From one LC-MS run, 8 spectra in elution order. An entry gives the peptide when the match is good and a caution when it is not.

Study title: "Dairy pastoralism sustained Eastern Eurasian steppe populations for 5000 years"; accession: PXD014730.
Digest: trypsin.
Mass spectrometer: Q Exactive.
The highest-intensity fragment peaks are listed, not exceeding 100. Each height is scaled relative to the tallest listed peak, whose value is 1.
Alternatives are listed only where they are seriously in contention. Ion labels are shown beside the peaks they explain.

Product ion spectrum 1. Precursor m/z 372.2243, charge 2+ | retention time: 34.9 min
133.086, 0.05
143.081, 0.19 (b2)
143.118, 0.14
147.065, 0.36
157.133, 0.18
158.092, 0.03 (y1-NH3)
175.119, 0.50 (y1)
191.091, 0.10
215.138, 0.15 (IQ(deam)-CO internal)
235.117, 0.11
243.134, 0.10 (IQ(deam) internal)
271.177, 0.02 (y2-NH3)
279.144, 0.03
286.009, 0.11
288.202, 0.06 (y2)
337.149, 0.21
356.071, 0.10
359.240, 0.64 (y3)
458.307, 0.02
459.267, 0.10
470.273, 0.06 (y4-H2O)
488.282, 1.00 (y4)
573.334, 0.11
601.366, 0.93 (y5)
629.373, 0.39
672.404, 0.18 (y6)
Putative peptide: AAIQ(deam)ALR (confidence 99%)
Monoisotopic mass: 742.4337 Da; Explained intensity: 66%; Observed mass: 742.434 Da

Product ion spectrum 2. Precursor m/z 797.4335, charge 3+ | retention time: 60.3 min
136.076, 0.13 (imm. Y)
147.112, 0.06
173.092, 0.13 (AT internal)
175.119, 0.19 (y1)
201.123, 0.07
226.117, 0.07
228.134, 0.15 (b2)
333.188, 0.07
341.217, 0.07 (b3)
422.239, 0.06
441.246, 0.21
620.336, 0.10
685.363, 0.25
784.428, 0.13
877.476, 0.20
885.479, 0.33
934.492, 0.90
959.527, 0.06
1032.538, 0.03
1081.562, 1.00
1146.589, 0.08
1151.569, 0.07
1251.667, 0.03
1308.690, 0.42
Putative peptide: NIIVKIPATSTGIEAIEEATYR selected as M+1 (confidence 60%); else none of these (confidence 40%)
Observed mass: 2389.279 Da (M+1 peak)

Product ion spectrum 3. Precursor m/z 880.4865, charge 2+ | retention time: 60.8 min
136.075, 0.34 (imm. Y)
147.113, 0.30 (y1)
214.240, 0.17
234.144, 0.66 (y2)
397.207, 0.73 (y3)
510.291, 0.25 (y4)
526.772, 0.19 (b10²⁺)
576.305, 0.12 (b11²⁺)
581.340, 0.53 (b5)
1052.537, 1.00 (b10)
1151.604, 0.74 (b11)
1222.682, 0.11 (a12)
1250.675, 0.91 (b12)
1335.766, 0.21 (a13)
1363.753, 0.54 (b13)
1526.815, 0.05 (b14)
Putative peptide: RIPVDVAEGDVVIYSK (confidence 90%)
Monoisotopic mass: 1758.9516 Da; Explained intensity: 97%; Observed mass: 1758.958 Da

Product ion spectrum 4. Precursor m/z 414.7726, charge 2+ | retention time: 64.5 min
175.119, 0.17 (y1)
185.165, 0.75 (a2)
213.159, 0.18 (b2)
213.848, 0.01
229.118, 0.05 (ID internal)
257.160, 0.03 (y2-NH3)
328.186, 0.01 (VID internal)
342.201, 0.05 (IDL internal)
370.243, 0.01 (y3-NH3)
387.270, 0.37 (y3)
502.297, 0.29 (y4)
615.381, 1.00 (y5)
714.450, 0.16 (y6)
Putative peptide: LVIDLVR selected as M+1 (confidence 99%)
Monoisotopic mass: 826.5276 Da; Explained intensity: 100%; Observed mass: 827.531 Da (M+1 peak)

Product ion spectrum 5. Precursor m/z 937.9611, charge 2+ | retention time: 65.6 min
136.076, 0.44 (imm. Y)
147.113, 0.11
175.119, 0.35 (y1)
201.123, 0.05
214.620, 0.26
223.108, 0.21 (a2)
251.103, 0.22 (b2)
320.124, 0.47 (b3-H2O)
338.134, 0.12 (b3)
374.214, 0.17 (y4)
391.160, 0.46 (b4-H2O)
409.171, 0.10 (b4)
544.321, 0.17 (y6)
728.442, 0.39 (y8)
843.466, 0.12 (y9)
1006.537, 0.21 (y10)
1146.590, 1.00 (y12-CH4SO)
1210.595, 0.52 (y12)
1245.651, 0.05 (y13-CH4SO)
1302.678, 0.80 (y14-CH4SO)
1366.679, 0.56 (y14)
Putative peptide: SYSAVGVGM(ox)YDALAVAGAR selected as M+1 (confidence 99%)
Monoisotopic mass: 1872.9040 Da; Explained intensity: 94%; Observed mass: 1873.908 Da (M+1 peak)

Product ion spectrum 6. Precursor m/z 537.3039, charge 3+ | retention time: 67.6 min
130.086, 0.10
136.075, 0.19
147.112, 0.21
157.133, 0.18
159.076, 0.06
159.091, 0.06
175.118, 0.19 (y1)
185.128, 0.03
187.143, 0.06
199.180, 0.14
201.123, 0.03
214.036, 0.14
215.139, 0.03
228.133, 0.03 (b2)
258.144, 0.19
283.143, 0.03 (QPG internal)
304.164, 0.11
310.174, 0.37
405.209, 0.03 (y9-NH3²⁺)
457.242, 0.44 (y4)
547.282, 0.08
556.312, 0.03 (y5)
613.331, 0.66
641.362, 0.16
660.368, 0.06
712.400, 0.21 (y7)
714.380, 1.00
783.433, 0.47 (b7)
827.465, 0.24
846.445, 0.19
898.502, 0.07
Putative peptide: QVQLVQSGGGVVQPGR selected as M+1 (confidence 75%); else none of these (confidence 25%)
Observed mass: 1608.890 Da (M+1 peak)

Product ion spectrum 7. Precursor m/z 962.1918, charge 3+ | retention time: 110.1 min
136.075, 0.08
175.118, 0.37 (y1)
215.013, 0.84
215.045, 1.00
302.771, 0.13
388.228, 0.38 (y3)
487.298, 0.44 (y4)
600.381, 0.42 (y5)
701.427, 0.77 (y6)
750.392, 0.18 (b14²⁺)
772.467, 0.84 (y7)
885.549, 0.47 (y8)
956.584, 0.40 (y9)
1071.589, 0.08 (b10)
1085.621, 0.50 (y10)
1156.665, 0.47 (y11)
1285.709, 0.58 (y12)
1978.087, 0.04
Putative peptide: VM(ox)QSGKPLTIIAEDVEAEALATLVVNR selected as M+1 (confidence 98%)
Monoisotopic mass: 2882.5423 Da; Explained intensity: 74%; Observed mass: 2883.554 Da (M+1 peak)

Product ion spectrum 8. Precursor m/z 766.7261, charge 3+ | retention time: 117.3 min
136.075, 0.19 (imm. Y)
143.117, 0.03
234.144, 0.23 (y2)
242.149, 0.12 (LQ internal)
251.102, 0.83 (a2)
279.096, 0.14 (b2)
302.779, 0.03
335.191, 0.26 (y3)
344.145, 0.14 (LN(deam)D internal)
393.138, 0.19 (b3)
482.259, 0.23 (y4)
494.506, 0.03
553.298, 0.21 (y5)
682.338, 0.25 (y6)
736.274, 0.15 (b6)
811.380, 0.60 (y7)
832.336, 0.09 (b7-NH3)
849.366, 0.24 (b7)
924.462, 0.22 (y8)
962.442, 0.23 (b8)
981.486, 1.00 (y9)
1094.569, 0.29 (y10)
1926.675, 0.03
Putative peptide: DYNLN(deam)DILLQLGIEEAFTSK selected as M+1 (confidence 90%)
Monoisotopic mass: 2296.1475 Da; Explained intensity: 98%; Observed mass: 2297.156 Da (M+1 peak)